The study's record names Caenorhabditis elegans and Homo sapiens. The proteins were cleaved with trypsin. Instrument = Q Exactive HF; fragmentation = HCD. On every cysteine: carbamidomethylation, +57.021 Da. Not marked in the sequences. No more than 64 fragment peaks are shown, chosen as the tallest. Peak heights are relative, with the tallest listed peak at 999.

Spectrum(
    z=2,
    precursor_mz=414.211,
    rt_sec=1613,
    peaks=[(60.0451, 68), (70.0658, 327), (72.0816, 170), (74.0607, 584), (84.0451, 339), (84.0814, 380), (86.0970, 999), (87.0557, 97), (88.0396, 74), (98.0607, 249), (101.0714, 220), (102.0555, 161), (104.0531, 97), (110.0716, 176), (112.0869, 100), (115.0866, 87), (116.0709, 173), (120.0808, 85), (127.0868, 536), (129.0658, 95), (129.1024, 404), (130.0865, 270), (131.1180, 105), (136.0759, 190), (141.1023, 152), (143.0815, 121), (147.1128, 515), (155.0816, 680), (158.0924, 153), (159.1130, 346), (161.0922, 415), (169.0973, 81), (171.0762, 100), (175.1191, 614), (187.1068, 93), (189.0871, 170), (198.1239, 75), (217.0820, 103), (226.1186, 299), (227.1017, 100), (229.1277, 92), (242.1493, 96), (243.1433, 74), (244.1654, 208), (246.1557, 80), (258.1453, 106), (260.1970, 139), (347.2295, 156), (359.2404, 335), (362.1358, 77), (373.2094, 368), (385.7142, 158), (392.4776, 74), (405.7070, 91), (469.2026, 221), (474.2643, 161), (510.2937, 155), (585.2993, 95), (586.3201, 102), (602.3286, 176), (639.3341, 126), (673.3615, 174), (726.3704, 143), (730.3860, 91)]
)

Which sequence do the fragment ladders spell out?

Since the precursor at m/z 414.211 has charge 2+, its neutral mass is 826.407 Da.

y-ion series, C-terminus onward, starting at 19.018 (water plus a proton):
y1 147.1128: +128.0950 = K
y2 260.1970: +113.0842 = L/I
y3 347.2295: +87.0325 = S
y4 510.2937: +163.0642 = Y
y5 639.3341: +129.0404 = E
y6 726.3704: +87.0363 = S
The whole peptide (MH+) lies 101.04 above the last y ion, matching T

The spectrum is assigned to TSEYSLK, calculated mass 826.407 Da. These steps cannot tell L from I.

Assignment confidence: very strong, 99%
Fragment matches:
60.0451,imm. S
74.0607,a1
84.0451,imm. E-18
84.0814,imm. K-17
86.0970,imm. L/I
102.0555,imm. E
129.1024,y1-18
130.0865,y1-17
136.0759,imm. Y
147.1128,y1
161.0922,a2
171.0762,b2-18
189.0871,b2
260.1970,y2
347.2295,y3
510.2937,y4
639.3341,y5
726.3704,y6